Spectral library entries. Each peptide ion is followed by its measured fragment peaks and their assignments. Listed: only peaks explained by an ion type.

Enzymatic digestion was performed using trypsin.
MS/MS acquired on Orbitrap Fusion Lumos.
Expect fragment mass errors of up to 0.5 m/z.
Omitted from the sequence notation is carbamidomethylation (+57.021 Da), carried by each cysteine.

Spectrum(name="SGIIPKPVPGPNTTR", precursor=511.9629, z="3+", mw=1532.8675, m_z=[258.27,294.82,353.27,371.73,469.74,491.26,582.52,588.35,639.13,645.36,724.27,742.44,792.54,938.55], h=[25.9,12.9,13.9,57.4,11.6,8.3,49.0,23.9,35.9,37.2,8.4,81.4,16.9,100.0], ann=["b3","y5²⁺","b4-H2O","y7²⁺","y9²⁺","y4","y11²⁺","y5","y12²⁺","y6","y14²⁺","y7","b8","y9"])
Estimated probability: 99%

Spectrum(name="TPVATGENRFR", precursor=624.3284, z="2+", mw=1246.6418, m_z=[199.24,298.38,369.40,475.91,573.96,592.53,656.37,761.40,778.43,862.47,879.46,926.50,933.48,950.53,1032.53,1045.57,1049.58,1073.59], h=[12.5,21.6,18.7,15.6,100.0,29.9,13.5,36.0,25.3,62.2,41.4,13.8,84.2,49.9,36.3,16.9,28.4,32.2], ann=["b2","b3","b4","y8²⁺","y10²⁺","y4","b7","y6-NH3","y6","y7-NH3","y7","b9","y8-NH3","y8","y9-NH3","a10","y9","b10"])
Estimated probability: 99%